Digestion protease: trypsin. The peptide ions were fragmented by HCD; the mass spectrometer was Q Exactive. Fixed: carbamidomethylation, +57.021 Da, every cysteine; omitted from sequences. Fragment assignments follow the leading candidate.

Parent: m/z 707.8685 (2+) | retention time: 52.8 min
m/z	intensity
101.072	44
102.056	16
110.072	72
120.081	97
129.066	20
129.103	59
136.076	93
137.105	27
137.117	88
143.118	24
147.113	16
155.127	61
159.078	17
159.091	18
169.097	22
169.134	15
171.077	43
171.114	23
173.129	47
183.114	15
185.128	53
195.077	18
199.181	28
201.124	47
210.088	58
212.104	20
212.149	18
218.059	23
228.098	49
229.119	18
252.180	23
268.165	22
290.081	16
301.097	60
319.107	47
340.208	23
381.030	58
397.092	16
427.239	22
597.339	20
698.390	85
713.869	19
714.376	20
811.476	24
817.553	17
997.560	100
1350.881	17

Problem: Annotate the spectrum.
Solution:
y1 +K(+8): 155.127
y2 +G: 212.149
y4 +GA: 340.208
y5 +S: 427.239
y7 +GL: 597.339
y8 +T: 698.390
y9 +L: 811.476
y10 +W: 997.560
b2 +GC: 218.059
b3 +T: 319.107
y1-H2O: 137.117
b3-H2O: 301.097
W immonium: 159.091

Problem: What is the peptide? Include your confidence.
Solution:
#1 GCTVWLTGLSGAGK(+8), firm

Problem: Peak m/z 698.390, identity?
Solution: m/z 698.390 is assigned as y8, that is, the last 8 residues (TGLSGAGK), charge 1+.

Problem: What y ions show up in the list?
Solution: y1, y2, y4, y5, y7, y8, y9 and y10.